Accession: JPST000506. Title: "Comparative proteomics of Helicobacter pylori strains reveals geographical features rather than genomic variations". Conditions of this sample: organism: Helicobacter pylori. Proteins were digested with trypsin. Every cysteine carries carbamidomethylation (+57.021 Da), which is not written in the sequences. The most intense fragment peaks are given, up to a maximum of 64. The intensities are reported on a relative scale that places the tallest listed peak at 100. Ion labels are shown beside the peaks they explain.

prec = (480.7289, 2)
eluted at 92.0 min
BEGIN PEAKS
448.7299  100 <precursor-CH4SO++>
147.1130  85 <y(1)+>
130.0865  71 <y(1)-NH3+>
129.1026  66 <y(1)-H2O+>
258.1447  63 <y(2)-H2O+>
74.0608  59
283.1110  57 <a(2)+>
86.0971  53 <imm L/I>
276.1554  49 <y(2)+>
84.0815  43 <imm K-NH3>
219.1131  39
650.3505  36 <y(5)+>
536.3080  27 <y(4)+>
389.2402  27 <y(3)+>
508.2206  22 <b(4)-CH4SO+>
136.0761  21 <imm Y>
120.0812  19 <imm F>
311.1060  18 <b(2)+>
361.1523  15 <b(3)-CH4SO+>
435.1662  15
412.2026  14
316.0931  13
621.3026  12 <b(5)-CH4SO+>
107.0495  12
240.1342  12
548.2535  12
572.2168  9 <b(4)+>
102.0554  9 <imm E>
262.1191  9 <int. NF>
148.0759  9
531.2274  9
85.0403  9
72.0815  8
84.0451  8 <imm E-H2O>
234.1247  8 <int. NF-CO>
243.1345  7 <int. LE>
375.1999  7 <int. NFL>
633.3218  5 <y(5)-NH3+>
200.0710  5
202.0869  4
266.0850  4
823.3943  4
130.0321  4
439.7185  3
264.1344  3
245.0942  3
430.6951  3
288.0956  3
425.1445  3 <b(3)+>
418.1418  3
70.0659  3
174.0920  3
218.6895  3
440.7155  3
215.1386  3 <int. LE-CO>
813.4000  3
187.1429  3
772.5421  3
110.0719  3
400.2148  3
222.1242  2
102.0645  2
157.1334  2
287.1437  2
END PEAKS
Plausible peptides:
1. M(ox)YNFLEK (0.99)
Modifications: oxidation on M1
Formula: C44H65N9O13S
Explained intensity: 75%
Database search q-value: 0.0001
Source protein: Large ribosomal subunit protein uL5 (rplE, P56033)
Position in protein: 96-102
Species: Helicobacter pylori